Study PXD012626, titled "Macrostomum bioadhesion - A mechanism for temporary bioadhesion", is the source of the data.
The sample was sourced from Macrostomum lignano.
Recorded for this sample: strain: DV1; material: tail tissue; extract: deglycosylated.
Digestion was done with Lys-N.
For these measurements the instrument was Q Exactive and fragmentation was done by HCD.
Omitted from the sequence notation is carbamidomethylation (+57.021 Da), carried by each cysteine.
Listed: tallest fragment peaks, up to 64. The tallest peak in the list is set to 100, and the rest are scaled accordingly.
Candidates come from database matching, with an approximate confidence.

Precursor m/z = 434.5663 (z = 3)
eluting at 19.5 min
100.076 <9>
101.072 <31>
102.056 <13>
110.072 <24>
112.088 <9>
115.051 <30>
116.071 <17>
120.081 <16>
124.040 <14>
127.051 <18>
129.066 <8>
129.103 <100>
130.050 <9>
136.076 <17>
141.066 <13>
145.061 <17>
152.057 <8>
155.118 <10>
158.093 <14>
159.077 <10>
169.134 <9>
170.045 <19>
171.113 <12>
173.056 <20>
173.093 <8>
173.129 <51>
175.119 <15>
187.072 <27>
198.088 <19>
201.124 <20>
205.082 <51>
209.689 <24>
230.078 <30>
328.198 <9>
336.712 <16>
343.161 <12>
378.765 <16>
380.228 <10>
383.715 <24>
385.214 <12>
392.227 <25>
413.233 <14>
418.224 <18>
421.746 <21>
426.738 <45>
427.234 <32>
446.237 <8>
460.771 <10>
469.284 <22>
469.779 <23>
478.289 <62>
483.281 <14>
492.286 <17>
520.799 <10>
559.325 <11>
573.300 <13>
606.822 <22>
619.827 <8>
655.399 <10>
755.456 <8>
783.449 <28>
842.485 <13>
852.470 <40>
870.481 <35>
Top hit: KLREGAQSIGGDA
Estimated probability: 99%
Intensity explained: 38%
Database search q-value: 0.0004
Matched peaks: 101.07 (imm Q), 102.06 (imm E), 112.09 (imm R-NH3), 187.07 (y(2)-H2O), 205.08 (y(2)), 230.08 (int. GGD), 328.20 (b(6)++), 343.16 (int. IGGD), 383.72 (b(7)-NH3++), 392.23 (b(7)++), 426.74 (b(8)-H2O++), 427.23 (b(8)-NH3++), 483.28 (b(9)-H2O++), 492.29 (b(9)++), 520.80 (b(10)++), 606.82 (b(12)++), 755.46 (a(7)), 783.45 (b(7)), 842.49 (a(8)), 852.47 (b(8)-H2O), 870.48 (b(8))